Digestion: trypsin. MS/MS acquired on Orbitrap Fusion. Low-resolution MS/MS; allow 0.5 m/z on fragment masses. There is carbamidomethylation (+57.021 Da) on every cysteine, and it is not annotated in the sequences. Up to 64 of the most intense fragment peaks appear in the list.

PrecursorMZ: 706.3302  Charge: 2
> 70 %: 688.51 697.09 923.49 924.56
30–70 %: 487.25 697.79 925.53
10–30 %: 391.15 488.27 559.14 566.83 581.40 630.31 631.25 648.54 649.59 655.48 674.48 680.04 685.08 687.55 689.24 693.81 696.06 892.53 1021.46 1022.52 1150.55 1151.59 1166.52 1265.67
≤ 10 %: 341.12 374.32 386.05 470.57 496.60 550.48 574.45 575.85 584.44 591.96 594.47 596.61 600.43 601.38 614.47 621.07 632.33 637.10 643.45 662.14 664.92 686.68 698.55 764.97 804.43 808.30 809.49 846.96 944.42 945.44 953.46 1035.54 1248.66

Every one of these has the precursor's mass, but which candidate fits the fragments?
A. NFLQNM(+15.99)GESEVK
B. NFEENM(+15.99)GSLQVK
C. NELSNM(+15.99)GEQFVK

B
b and y ions matched to peaks: 6 for A, 13 for B and 4 for C.

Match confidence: high
What each peak is: 374.32: y3 | 391.15: b3 | 487.25: y4 | 488.27: y4 13C | 574.45: y5 | 575.85: y10 2+ | 631.25: y6 | 632.33: y6 13C | 697.09: precursor-H2O 2+ | 892.53: y8 | 1021.46: y9 | 1022.52: y9 13C | 1150.55: y10 | 1151.59: y10 13C | 1166.52: b10 | 1248.66: b11-NH3 | 1265.67: b11